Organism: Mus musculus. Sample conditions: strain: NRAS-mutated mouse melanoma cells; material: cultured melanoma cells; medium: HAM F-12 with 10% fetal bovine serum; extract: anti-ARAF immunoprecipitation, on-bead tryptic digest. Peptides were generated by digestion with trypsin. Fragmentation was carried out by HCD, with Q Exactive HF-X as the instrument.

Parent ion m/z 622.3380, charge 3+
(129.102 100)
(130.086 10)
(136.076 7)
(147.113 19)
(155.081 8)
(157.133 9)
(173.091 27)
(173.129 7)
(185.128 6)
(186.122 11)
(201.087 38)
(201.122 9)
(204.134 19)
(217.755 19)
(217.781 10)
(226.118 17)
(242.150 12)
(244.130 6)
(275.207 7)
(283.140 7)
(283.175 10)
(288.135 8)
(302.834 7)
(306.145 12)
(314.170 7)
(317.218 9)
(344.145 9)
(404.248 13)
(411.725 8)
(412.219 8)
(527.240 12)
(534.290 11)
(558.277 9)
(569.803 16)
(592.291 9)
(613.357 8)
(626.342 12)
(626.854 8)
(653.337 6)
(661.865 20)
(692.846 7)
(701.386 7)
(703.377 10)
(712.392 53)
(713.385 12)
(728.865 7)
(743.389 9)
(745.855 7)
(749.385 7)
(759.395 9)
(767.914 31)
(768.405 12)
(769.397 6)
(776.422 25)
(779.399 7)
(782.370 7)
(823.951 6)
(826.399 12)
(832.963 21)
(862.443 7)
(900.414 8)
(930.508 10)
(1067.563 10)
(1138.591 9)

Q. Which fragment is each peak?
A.
* 147.113 = y1
* 930.508 = y8
* 1067.563 = y9
* 534.290 = y9++
* 1138.591 = y10
* 569.803 = y10++
* 626.342 = y11++
* 661.865 = y12++
* 712.392 = y13++
* 776.422 = y14++
* 832.963 = y15++
* 201.087 = b2
* 314.170 = b3
* 129.102 = y1-H2O
* 130.086 = y1-NH3
* 703.377 = y13-H2O++
* 767.914 = y14-NH3++
* 823.951 = y15-H2O++
* 173.091 = a2

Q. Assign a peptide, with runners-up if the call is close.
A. AELQTALAHTQQAARQK (99%)

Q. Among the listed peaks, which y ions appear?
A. y1, y8, y9, y10, y11, y12, y13, y14 and y15.

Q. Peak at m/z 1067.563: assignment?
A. It is y9 at m/z 1067.563: the last 9 residues (HTQQAARQK), charge 1+.

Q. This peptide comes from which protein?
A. Golgin subfamily A member 2 (Golga2, Q921M4), residues 231 to 247.